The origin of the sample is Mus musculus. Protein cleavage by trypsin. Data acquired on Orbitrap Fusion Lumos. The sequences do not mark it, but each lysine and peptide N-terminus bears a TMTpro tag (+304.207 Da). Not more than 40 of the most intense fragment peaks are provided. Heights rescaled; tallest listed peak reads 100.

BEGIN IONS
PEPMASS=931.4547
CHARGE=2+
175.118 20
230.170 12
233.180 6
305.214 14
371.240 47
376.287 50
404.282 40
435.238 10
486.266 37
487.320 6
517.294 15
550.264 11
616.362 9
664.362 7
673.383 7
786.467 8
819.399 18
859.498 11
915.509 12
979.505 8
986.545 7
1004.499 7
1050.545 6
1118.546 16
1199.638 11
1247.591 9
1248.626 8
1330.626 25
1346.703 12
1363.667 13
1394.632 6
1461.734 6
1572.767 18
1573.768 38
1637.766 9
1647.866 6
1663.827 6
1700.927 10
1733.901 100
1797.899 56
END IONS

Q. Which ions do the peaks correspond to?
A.
175.118,y1
435.238,y3
550.264,y4
404.282,b1
979.505,b6
1050.545,b7
371.240,y3-64
486.266,y4-64
819.399,y7-64
1118.546,y10-64
1247.591,y11-64
1394.632,y12-64
487.320,b2-64
616.362,b3-64
673.383,b4-64
786.467,b5-64
915.509,b6-64
986.545,b7-64
1363.667,b10-64
376.287,a1
305.214,intact tag

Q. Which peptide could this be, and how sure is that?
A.
1) VM(ox)EGLEAFDDLM(ox)R, 0.99

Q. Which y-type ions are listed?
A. y1, y3 and y4.